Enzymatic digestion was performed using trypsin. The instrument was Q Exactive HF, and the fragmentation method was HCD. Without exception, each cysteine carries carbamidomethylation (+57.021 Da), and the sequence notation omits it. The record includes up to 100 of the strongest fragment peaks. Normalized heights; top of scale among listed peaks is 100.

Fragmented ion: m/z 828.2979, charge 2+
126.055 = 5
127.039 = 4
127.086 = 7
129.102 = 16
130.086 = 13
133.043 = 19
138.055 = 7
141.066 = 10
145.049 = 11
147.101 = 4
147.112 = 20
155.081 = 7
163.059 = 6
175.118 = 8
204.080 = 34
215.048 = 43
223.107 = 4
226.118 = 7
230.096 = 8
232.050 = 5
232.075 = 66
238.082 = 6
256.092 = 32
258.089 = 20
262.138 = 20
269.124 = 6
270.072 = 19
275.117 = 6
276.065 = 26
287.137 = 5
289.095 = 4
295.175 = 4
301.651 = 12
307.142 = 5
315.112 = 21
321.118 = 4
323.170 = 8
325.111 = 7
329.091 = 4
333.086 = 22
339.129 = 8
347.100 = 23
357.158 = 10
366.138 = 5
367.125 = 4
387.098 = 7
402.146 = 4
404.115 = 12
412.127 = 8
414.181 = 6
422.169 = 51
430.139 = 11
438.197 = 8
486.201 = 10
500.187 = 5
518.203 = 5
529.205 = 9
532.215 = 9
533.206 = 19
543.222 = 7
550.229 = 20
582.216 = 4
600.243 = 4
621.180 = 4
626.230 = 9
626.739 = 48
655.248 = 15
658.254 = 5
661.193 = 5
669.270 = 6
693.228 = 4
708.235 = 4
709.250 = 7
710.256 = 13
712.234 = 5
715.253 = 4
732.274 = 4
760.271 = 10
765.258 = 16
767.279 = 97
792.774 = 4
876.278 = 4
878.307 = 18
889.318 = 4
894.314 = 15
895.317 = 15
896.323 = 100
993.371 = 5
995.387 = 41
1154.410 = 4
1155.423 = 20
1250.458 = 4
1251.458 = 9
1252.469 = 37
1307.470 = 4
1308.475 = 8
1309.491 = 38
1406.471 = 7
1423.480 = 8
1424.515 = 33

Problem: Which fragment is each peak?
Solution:
- y1, 147.112
- y2, 262.138
- y3, 422.169
- y4, 550.229
- y5, 710.256
- y6, 767.279
- y7, 896.323
- y8, 995.387
- y9, 1155.423
- y10, 1252.469
- y10 2+, 626.739
- y11, 1309.491
- y11 2+, 655.248
- y12, 1424.515
- y13 2+, 792.774
- b2, 232.075
- b3, 347.100
- b7, 760.271
- b8, 889.318
- y1-H2O, 129.102
- y1-NH3, 130.086
- y4-H2O, 532.215
- y4-NH3, 533.206
- y5-NH3, 693.228
- y7-H2O, 878.307
- b3-H2O, 329.091
- a2, 204.080
- a7, 732.274
- internal GP-CO, 127.086
- internal GP, 155.081
- internal PC-CO, 230.096
- internal PC, 258.089
- internal CD, 276.065
- internal CQ, 289.095
- internal GPC, 315.112
- internal CDG, 333.086
- internal PCV, 357.158
- internal GPCV, 414.181
- internal CDGP, 430.139
- internal PCVE, 486.201
- internal PCVEG, 543.222
- imm C(cam), 133.043

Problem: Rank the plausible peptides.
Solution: ACDGPCVEGCQCDK (very strong)

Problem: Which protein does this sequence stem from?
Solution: Mucin-2 (Fcgbpl1, E9PVG8), residues 1557 to 1570.